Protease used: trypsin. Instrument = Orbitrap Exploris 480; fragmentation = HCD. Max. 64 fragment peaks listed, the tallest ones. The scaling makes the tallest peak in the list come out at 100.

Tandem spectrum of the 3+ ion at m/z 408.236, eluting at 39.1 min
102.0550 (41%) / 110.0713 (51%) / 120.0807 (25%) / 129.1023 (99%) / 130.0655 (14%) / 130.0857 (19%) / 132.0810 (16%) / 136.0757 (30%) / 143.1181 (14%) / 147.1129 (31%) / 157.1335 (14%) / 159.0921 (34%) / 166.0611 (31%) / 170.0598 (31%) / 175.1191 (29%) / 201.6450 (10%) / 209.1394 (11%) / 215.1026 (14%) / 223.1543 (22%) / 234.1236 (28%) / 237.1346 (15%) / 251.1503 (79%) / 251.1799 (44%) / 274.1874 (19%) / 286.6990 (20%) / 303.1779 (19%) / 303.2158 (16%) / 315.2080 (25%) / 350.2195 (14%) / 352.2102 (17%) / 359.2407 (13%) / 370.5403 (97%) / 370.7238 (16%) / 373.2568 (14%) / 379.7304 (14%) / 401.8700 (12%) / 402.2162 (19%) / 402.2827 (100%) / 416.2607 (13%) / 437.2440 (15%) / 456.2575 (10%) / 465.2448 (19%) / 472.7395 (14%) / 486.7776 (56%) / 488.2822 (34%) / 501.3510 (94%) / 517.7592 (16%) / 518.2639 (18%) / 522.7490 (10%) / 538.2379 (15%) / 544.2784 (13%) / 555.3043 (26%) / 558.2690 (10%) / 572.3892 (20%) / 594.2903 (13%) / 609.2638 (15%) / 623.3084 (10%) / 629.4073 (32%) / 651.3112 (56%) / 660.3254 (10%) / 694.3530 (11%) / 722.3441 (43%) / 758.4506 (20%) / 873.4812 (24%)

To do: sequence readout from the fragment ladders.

The 3+ precursor at m/z 408.236 corresponds to a neutral mass of 1221.686 Da.

y ions, from the C-terminus, starting at water plus a proton (19.018):
y1 147.1129: +128.0951 = K
y2 303.2158: +156.1029 = R
y3 402.2827: +99.0669 = V
y4 501.3510: +99.0683 = V
y5 572.3892: +71.0382 = A
y6 629.4073: +57.0181 = G
y7 758.4506: +129.0433 = E
y8 873.4812: +115.0306 = D
Interval from the last y ion to the full peptide (MH+): 349.21 = an unread stretch

Starting from a proton (1.007), the b series reads from the N-terminus:
b2 251.1503: +250.1430 = a gap that fits H + L/I (order open)
b3 350.2195: +99.0692 = V
b4 465.2448: +115.0253 = D
b5 594.2903: +129.0455 = E
b6 651.3112: +57.0209 = G
b7 722.3441: +71.0329 = A

Together the steps give [250.1430 Da]VDEGAVVRK, with each open stretch written as its mass.

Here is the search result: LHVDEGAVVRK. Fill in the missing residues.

250.1430 Da is LH, whose residues add up to 250.143.
The peptide's calculated mass is 1221.683 Da.

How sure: 99%
Peak identities: 102.0550 E immonium, 110.0713 H immonium, 129.1023 y1-H2O, 130.0857 y1-NH3, 147.1129 y1, 201.6450 y3++, 209.1394 HV-CO internal, 215.1026 VD internal, 223.1543 a2, 237.1346 HV internal, 251.1503 b2, 251.1799 y4++, 286.6990 y5++, 303.2158 y2, 315.2080 y6++, 350.2195 b3, 370.5403 y10+++, 370.7238 y7-H2O++, 379.7304 y7++, 402.2827 y3, 437.2440 y8++, 465.2448 b4, 486.7776 y9++, 501.3510 y4, 555.3043 y10++, 572.3892 y5, 594.2903 b5, 629.4073 y6, 651.3112 b6, 694.3530 a7, 722.3441 b7, 758.4506 y7, 873.4812 y8